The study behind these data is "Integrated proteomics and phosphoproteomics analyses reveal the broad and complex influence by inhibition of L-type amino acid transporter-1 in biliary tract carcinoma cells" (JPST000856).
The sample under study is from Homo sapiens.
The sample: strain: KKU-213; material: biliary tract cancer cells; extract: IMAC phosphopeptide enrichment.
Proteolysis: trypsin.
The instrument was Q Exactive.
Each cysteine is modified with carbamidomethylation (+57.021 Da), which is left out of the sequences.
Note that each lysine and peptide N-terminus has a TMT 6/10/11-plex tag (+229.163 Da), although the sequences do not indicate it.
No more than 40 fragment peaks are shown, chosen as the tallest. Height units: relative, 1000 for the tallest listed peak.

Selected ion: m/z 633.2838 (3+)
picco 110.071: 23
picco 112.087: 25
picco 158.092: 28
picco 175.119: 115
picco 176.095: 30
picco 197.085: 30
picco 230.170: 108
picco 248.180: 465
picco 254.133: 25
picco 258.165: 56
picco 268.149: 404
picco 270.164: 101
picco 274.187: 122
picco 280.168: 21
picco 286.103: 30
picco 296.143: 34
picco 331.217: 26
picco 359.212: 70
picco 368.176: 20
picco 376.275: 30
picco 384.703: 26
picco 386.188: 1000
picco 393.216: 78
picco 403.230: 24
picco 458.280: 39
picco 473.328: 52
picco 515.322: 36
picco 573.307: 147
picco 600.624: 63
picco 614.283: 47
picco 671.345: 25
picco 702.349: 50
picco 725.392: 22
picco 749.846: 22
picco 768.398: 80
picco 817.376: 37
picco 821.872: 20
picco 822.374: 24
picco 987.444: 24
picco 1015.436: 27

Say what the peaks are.
imm(R-NH3) at 112.087, y1-NH3+ at 158.092, y1+ at 175.119, cleaved tag at 230.170, y2+ at 274.187, y4++ at 280.168, a1+ at 331.217, b1+ at 359.212, y6-NH3++ at 384.703, y6++ at 393.216, y3+ at 403.230, b2+ at 458.280, b3+ at 573.307, p-H3PO4+++ at 600.624, y10-H3PO4++ at 614.283, y5-NH3+ at 671.345, b4+ at 702.349, y6-NH3+ at 768.398, b5+ at 817.376, b7-H3PO4+ at 1015.436

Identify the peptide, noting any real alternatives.
1. EVDEDS[+79.9663]EPEREVR	very high

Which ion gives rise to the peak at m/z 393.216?
The m/z 393.216 peak is y6++, meaning the last 6 residues (PEREVR), charge 2+.